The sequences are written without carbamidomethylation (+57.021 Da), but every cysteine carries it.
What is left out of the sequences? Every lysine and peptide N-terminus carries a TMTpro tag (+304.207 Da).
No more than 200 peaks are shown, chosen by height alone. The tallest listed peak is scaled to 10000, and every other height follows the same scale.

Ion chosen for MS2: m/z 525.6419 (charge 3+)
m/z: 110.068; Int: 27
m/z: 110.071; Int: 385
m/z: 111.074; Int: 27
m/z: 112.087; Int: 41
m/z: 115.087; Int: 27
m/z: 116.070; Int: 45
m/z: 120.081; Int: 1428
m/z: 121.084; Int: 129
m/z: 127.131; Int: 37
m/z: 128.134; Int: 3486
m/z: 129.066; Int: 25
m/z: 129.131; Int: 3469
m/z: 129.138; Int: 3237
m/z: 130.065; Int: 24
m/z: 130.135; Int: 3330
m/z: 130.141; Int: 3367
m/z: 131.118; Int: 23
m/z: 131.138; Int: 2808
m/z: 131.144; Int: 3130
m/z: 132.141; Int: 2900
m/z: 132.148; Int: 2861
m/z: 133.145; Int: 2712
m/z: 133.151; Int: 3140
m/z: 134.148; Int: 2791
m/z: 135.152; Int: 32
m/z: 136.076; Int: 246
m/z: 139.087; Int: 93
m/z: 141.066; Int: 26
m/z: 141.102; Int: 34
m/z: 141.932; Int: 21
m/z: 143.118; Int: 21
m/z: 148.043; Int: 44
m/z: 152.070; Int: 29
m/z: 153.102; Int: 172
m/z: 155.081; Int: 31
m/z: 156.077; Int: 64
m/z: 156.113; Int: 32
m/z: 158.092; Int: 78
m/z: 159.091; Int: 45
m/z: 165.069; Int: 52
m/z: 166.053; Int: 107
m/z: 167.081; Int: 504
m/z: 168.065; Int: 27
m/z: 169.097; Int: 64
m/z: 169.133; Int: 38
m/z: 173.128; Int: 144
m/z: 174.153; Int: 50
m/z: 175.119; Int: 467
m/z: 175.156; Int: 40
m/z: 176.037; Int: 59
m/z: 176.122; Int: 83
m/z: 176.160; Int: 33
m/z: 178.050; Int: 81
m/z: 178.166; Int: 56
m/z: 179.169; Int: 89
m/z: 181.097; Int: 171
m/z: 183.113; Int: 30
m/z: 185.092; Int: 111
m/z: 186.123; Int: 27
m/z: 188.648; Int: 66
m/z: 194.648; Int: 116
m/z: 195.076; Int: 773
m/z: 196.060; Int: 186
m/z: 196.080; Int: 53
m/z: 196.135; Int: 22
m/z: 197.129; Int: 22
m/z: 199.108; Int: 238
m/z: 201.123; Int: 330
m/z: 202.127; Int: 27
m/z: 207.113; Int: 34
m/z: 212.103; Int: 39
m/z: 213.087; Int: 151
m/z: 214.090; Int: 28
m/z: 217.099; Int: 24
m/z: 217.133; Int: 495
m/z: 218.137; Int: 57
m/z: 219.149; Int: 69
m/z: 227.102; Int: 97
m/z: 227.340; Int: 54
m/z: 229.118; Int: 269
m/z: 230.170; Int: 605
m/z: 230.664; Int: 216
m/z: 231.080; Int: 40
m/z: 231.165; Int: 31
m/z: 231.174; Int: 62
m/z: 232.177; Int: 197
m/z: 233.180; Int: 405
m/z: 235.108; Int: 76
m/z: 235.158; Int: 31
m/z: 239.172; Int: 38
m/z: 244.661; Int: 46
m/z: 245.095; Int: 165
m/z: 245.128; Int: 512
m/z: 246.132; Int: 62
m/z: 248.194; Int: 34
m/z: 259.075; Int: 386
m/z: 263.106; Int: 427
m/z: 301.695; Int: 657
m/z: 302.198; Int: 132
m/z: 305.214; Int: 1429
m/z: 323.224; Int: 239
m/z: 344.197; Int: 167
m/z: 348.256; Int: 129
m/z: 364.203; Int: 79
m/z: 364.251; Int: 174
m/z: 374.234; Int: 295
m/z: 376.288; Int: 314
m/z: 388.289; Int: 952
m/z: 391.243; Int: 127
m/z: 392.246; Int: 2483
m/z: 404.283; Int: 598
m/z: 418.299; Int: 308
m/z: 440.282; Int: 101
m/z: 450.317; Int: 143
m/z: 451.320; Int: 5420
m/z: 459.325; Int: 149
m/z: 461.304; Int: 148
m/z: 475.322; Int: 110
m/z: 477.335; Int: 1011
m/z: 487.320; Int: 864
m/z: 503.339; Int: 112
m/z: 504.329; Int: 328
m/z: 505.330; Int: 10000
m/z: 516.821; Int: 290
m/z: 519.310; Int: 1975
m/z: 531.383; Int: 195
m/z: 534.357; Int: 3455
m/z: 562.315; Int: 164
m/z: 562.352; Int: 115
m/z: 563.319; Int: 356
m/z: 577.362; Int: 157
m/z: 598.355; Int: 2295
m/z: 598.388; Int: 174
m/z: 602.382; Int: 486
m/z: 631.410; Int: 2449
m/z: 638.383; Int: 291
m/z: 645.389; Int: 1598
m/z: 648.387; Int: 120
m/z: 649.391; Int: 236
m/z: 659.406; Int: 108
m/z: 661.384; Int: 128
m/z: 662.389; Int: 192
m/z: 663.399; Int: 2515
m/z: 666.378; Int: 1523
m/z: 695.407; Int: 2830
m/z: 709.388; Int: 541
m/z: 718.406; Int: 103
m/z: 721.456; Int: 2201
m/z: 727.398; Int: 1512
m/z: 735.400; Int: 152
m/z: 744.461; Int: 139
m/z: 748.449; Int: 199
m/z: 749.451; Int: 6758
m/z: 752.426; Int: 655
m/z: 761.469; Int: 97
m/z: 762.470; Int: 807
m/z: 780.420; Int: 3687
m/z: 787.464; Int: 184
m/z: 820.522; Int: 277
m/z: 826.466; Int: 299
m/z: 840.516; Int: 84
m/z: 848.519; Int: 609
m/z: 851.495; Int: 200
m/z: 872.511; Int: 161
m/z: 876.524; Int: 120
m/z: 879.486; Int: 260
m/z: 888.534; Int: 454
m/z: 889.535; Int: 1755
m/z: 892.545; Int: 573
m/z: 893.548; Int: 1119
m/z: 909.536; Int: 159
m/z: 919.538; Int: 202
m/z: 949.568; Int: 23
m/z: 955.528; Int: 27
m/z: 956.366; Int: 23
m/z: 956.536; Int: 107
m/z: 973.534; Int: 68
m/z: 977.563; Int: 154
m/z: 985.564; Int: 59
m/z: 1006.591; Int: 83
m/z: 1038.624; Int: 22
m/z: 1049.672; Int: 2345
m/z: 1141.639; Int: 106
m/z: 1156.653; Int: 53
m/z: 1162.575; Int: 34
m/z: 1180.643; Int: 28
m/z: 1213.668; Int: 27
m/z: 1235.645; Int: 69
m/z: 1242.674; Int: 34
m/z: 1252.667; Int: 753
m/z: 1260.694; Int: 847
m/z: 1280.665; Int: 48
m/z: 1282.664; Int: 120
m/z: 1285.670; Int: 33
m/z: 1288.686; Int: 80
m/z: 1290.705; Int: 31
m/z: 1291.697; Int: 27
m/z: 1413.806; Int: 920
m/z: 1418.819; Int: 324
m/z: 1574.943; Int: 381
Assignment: SIPFVEM[Oxidation]K, firm, 99%
Theoretical neutral mass: 1573.9035 Da
Precursor error: +0.2 ppm
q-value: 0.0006
Organism: Rattus norvegicus
Cleavage: one end was not made by the enzyme
Order not shown by the fragments: none
Interpreted peaks: immonium F at 120.081, immonium F M+1 at 121.084, reporter ion at 127.131, reporter ion at 128.134, reporter ion at 129.131, reporter ion at 129.138, reporter ion at 130.135, reporter ion at 130.141, reporter ion at 131.138, reporter ion at 131.144, reporter ion at 132.141, reporter ion at 132.148, reporter ion at 133.145, reporter ion at 133.151, reporter ion at 134.148, reporter ion at 135.152, intact tag at 305.214, internal PFV at 344.197, y3 2+ at 364.203, a1 at 364.251, b1 at 392.246, y1 at 451.320, a2 at 477.335, b2-H2O at 487.320, b2 at 505.330, y2-CH4SO at 534.357, y2 at 598.355, b3 at 602.382, y3-CH4SO at 663.399, y3-H2O at 709.388, a4 at 721.456, y3 at 727.398, b4 at 749.451, y4-CH4SO at 762.470, a5 at 820.522, y4 at 826.466, b5 at 848.519, y5-CH4SO at 909.536, a6 at 949.568, y5-H2O at 955.528, y5 at 973.534, b6 at 977.563, y6-CH4SO at 1006.591

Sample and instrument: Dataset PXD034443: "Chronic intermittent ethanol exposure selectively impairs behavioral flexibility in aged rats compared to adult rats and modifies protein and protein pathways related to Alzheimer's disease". The sample comes from Rattus norvegicus. Sample details: material: hippocampus; time: aged (70 weeks old at start); tmt mix: ethanol gavage and water gavage rats; fraction: 11. Enzyme used for proteolysis: trypsin. Run on Q Exactive HF.